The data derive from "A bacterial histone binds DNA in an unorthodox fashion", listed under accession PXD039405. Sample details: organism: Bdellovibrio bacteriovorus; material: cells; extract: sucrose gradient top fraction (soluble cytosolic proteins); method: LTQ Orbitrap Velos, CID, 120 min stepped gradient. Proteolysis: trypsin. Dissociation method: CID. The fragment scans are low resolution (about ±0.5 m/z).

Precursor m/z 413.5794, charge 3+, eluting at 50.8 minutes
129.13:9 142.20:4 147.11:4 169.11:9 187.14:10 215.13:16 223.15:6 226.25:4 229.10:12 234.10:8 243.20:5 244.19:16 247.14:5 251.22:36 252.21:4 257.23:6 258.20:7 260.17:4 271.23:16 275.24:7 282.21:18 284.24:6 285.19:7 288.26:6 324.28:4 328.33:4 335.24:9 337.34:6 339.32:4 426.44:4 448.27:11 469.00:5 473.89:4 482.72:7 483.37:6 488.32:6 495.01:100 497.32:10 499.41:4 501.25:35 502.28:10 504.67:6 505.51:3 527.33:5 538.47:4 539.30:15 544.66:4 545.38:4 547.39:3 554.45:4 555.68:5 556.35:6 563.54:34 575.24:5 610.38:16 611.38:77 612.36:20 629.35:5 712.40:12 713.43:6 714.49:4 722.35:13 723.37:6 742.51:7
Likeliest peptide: LHFVLKPEQK (0.99)
Formula: C59H95N15O14 | Calculated mass: 1237.7183 Da | Precursor error: -1.5 ppm | Matched intensity: 41% | Bond coverage: 7 of 9 | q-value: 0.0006 | Stretches of unproven order: F3-V4, P7-E8
Peaks accounted for:
129.13 9 y1-H2O
142.20 4 ?
147.11 4 y1
169.11 9 ?
187.14 10 ?
215.13 16 ?
223.15 6 a2
226.25 4 ?
229.10 12 ?
234.10 8 ?
243.20 5 ?
244.19 16 ?
247.14 5 ?
251.22 36 b2
252.21 4 ?
257.23 6 y2-H2O
258.20 7 y2-NH3
260.17 4 ?
271.23 16 ?
275.24 7 y2
282.21 18 ?
284.24 6 ?
285.19 7 ?
288.26 6 ?
324.28 4 ?
328.33 4 ?
335.24 9 ?
337.34 6 ?
339.32 4 ?
426.44 4 ?
448.27 11 ?
469.00 5 ?
473.89 4 ?
482.72 7 ?
483.37 6 ?
488.32 6 ?
495.01 100 y8^2+
497.32 10 b4
499.41 4 ?
501.25 35 y4
502.28 10 y4 isotope
504.67 6 ?
505.51 3 ?
527.33 5 ?
538.47 4 ?
539.30 15 ?
544.66 4 ?
545.38 4 ?
547.39 3 ?
554.45 4 ?
555.68 5 ?
556.35 6 ?
563.54 34 y9^2+
575.24 5 ?
610.38 16 b5
611.38 77 ?
612.36 20 ?
629.35 5 y5
712.40 12 ?
713.43 6 ?
714.49 4 ?
722.35 13 ?
723.37 6 ?
742.51 7 y6